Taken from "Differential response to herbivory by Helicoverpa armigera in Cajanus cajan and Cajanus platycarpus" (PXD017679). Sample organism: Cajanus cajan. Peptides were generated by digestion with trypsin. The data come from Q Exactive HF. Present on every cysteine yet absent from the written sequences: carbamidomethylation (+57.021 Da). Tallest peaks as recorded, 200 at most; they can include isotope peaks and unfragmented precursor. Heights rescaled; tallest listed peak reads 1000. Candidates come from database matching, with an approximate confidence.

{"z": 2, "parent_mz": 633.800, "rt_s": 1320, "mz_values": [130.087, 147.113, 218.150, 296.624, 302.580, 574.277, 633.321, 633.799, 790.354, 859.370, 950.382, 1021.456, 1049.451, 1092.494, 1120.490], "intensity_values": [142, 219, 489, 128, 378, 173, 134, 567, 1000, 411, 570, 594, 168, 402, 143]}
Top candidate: RTMNASECVAK (99%)
Modified residues: only the fixed ones | Molecular formula: C49H87N17O18S2 | Explained intensity: 81% | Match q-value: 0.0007 | Precursor neutral mass: 1265.585 Da | Stretches of unproven order: R1-A5, S6-E7
Annotated peaks: 147.113 = y1+, 218.150 = y2+, 574.277 = b5+, 790.354 = b7+, 950.382 = b8+, 1049.451 = b9+, 1120.490 = b10+, 130.087 = y1-NH3+, 1021.456 = a9+, 1092.494 = a10+, 633.799 = precursor++